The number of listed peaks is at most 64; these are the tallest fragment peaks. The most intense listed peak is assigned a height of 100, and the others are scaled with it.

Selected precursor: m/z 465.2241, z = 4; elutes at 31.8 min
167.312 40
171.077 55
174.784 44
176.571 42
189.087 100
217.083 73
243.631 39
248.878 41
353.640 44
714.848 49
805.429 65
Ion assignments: 805.429 -> y6; 714.848 -> y11^2+; 217.083 -> b2; 189.087 -> a2
Leading candidate: SEVNDKNHEMEEIRK
Confidence: 0.60

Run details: The sample derives from Mus musculus. Digested with trypsin. The instrument was Orbitrap Exploris 480, and the fragmentation method was HCD.